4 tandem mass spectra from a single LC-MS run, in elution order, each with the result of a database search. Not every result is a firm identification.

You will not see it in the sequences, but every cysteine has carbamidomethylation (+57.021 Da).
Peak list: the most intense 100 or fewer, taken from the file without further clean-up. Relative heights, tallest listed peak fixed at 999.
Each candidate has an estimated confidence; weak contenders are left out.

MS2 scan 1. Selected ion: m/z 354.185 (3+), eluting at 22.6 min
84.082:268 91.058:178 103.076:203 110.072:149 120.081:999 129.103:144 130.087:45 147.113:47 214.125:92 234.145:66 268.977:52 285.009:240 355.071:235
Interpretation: FADHAVSVSK
Certainty: 60%
Neutral mass: 1059.533 Da
Assigned peaks: 84.08 is Imm-K-NH3, 110.07 is Imm-H, 120.08 is Imm-F, 129.10 is y1-H2O, 130.09 is y1-NH3, 147.11 is y1, 234.15 is y2

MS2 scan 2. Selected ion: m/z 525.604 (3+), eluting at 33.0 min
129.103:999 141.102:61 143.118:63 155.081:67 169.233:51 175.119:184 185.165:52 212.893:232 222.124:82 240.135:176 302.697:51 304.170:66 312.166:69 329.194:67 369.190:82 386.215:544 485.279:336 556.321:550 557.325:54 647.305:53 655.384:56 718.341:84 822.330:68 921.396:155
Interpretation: not identified
Neutral mass: 1573.790 Da

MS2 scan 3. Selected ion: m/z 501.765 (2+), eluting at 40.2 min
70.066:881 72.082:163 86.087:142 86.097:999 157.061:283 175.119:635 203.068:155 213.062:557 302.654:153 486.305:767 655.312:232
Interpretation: SDSGGLPITR
Certainty: 70%
Neutral mass: 1001.515 Da
Assigned peaks: 70.07 is Imm-P, 86.10 is Imm-L/I, 175.12 is y1, 203.07 is b2, 486.31 is y4

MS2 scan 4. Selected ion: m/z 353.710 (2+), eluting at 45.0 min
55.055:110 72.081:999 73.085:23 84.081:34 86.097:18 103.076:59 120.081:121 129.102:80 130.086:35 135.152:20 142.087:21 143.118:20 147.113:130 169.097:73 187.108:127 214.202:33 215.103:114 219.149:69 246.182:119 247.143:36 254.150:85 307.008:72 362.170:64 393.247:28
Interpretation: none found
Neutral mass: 705.405 Da

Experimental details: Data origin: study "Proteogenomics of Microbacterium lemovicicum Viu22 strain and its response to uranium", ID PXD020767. The sample is from Microbacterium sp. LEw-1055. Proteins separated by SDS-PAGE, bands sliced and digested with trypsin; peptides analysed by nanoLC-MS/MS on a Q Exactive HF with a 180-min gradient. Conditions of this sample: strain: Viu22. The sample was digested using trypsin. The measurements were made on Q Exactive HF.